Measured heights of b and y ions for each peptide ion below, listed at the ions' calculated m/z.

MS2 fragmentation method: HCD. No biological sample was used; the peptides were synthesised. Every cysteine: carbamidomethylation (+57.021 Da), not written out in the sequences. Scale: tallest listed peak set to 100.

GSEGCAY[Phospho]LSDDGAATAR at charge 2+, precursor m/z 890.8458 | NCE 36
145.061 9 b2
175.119 21 y1
246.156 9 y2
274.103 8 b3
331.125 7 b4
347.204 17 y3
418.241 21 y4
489.278 7 y5
491.155 3 b5
546.299 91 y6
661.326 55 y7
776.353 32 y8
863.385 100 y9
976.469 100 y10
1219.499 41 y11
1290.536 37 y12

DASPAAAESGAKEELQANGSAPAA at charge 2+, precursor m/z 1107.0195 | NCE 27
161.092 2 y2
258.145 100 y3
274.103 2 b3
329.182 16 y4
442.193 3 b5
473.235 2 y6
513.230 7 b6
584.267 6 b7
587.278 4 y7
658.315 3 y8
713.310 4 b8
714.336 1 b15++
778.365 2 b16++
786.374 2 y9
800.342 3 b9
813.884 4 b17++
899.416 6 b19++
928.401 3 b11
942.932 2 b20++
970.471 4 y21++
978.451 2 b21++
1028.501 3 y11
1185.538 2 b13
1285.638 2 y13
1314.581 2 b14
1356.675 1 y14
1427.665 3 b15

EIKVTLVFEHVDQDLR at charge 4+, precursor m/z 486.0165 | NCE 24
288.203 23 y2
386.856 5 y9+++
403.230 2 y3
419.879 8 y10+++
441.725 17 y7++
506.246 11 y8++
531.289 3 y4
571.345 5 b5
579.781 100 y9++
629.315 55 y10++
646.315 9 y5
684.429 10 b6
685.857 7 y11++
736.381 2 y12++
745.384 8 y6
783.497 2 b7
882.443 3 y7

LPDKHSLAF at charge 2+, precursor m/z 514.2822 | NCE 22
166.086 20 y1
211.144 5 b2
237.123 20 y2
326.171 2 b3
396.224 11 b7++
409.214 6 y7++
431.743 96 b8++
454.266 6 b4
457.740 100 y8++
574.298 5 y5
591.325 2 b5
678.357 5 b6
702.393 6 y6
791.441 16 b7
817.420 15 y7
862.478 7 b8
914.473 19 y8

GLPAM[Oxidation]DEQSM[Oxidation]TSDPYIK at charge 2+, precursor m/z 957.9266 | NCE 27
147.113 3 y1
260.197 3 y2
268.166 2 b3
486.238 2 b5
520.313 30 y4
635.340 2 y5
722.372 3 y6
788.829 3 y13++
823.420 4 y7
824.347 1 y14++
858.366 2 b8
872.874 100 y15++
970.455 2 y8
1057.487 6 y9
1185.546 4 y10
1314.588 3 y11
1395.540 3 b13
1429.615 5 y12
1576.651 2 y13
1647.688 1 y14

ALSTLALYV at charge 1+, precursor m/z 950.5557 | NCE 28
185.128 15 b2
272.160 2 b3
281.150 15 y2
373.208 44 b4
486.292 50 b5
557.329 100 b6
670.413 33 b7
833.477 10 b8

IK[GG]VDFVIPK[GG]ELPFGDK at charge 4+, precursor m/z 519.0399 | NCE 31
147.113 7 y1
262.140 3 y2
282.145 13 y5++
319.161 8 y3
356.229 2 b2
408.734 1 b6++
455.298 2 b3
466.230 10 y4
524.277 3 y8++
563.282 25 y5
570.325 3 b4
572.803 100 y9++
573.310 65 y14+++
629.346 11 y10++
676.366 2 y6
699.393 1 b10++
717.393 23 b5
805.409 4 y7
816.461 33 b6
929.545 8 b7
1047.547 2 y8
1144.600 1 y9

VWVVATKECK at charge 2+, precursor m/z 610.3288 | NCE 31
147.113 9 y1
286.155 100 b2
307.143 13 y2
385.223 30 b3
418.221 4 y7++
436.186 7 y3
467.755 15 y8++
560.795 15 y9++
564.281 9 y4
665.329 22 y5
736.366 52 y6
835.434 83 y7
934.503 96 y8
1120.582 2 y9

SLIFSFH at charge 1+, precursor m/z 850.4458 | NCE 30
156.077 100 y1
201.123 30 b2
303.145 68 y2
314.207 45 b3
390.177 58 y3
461.276 12 b4
537.246 58 y4
548.308 12 b5
650.330 17 y5

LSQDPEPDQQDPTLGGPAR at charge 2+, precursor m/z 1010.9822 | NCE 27
175.119 5 y1
201.123 2 b2
329.182 2 b3
343.209 5 y3
400.230 9 y4
444.209 28 b4
457.252 27 y5
541.262 3 b5
570.336 6 y6
670.304 33 b6
676.334 38 y13++
740.855 2 y14++
768.436 52 y8
789.381 100 y15++
846.895 22 y16++
882.384 5 b8
883.463 16 y9
910.924 10 y17++
954.440 7 y18++
1138.501 4 b10
1139.580 11 y11
1253.528 12 b11
1351.660 70 y13
1451.629 2 b13
1480.703 5 y14
1564.713 4 b14
1577.755 29 y15
1621.734 2 b15
1678.755 1 b16
1692.782 6 y16

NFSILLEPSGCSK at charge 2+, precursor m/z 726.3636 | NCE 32
147.113 1 y1
234.145 2 y2
262.119 42 b2
349.151 14 b3
394.175 5 y3
451.197 8 y4
462.235 5 b4
538.229 5 y5
575.319 5 b5
635.282 100 y6
688.403 1 b6
764.324 27 y7
877.408 37 y8
990.492 43 y9
1103.577 12 y10
1190.609 21 y11

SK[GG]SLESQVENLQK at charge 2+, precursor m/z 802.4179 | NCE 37
147.113 45 y1
275.171 61 y2
330.177 100 b2
388.255 29 y3
417.209 78 b3
502.298 72 y4
631.341 97 y5
730.409 47 y6
858.468 17 y7
874.427 16 b7
945.500 70 y8
1074.543 49 y9
1187.627 29 y10
1274.659 74 y11

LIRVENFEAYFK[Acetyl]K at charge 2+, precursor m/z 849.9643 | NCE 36
147.113 26 y1
227.175 6 b2
317.218 100 y2
383.277 11 b3
464.287 28 y3
501.274 7 b8++
536.793 3 b9++
611.388 17 b5
627.350 10 y4
698.387 8 y5
725.430 16 b6
872.499 17 b7
1001.541 64 b8
1072.579 70 b9
1235.642 50 b10
1316.652 2 y10
1382.710 26 b11
1552.816 7 b12